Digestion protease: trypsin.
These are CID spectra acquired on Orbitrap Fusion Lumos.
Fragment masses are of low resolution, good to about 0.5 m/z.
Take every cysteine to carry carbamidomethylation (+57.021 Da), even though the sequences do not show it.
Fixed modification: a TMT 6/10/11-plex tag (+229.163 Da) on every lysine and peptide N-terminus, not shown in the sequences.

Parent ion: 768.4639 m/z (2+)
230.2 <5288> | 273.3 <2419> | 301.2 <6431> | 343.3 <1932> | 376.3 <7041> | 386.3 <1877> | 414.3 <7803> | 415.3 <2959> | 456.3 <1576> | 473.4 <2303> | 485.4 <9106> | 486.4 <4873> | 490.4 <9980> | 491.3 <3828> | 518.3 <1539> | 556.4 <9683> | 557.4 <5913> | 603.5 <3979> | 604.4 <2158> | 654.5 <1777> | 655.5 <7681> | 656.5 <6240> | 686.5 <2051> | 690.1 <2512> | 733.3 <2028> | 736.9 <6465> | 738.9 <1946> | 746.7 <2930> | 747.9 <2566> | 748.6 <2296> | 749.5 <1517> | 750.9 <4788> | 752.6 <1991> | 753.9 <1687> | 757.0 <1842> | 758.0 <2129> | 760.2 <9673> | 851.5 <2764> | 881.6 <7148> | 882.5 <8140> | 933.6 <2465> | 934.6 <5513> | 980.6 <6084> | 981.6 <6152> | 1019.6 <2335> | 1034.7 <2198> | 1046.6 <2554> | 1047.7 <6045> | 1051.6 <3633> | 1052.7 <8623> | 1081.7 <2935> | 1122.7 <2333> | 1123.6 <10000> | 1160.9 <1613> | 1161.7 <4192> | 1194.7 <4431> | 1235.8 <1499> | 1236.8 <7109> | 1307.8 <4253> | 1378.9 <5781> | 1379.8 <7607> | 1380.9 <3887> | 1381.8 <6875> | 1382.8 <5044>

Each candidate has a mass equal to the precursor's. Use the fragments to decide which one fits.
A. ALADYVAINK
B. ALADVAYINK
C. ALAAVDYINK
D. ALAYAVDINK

ALAAVDYINK, candidate C. A count of matched b and y ions gives 12 for A, 12 for B, 16 for C and 12 for D.

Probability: 0.99
Explained peaks: y1 = 376.3 | y2 = 490.4 | y3 = 603.5 | y5 = 881.6 | y6 = 980.6 | y7 = 1051.6 | y8 = 1122.7 | y9 = 1235.8 | b1 = 301.2 | b2 = 414.3 | b3 = 485.4 | b4 = 556.4 | b5 = 655.5 | b7 = 933.6 | b8 = 1046.6 | y7-NH3 = 1034.7 | b6-H2O = 752.6 | a1 = 273.3 | a2 = 386.3 | b2 isotope = 415.3 | y2 isotope = 491.3